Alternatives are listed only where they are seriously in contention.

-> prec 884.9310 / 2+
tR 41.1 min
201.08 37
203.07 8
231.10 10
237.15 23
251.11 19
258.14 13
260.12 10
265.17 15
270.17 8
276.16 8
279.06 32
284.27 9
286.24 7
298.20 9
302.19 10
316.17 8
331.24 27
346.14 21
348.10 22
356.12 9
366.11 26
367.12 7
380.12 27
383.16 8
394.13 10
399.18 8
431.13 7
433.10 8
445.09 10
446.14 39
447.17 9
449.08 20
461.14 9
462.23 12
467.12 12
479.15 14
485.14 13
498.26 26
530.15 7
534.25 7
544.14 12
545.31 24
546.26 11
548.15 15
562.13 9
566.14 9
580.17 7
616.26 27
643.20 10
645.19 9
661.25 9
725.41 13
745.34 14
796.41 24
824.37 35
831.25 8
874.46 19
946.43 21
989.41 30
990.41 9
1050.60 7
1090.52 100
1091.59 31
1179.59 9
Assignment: VTYDSITDEEAVDALK (0.99)
PTMs: none
Mass error: +3.4 ppm
Intensity explained: 44%
Backbone bonds with an ion: 12 of 15
Protein: Tryptophan synthase beta chain (trpB, P07600)
Position in protein: 324-339
Species: Bacillus subtilis
Peak labels:
201.08: b2
260.12: y2
331.24: y3
346.14: b3-H2O
446.14: y4
447.17: y4+i
461.14: b4-H2O
479.15: b4
545.31: y5
546.26: y5+i
548.15: b5-H2O
566.14: b5
616.26: y6
661.25: b6-H2O
745.34: y7
874.46: y8
989.41: y9
990.41: y9+i
1090.52: y10
1091.59: y10+i

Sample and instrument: The sample was prepared from Bacillus subtilis subsp. subtilis NCIB 3610 = ATCC 6051 = DSM 10. Conditions of this sample: strain: NCIB 3610; material: pellicle biofilm cells; time: 28 h. The enzyme used for digestion was trypsin. Fragmentation method: HCD. Fragment m/z values are accurate only to about 0.5.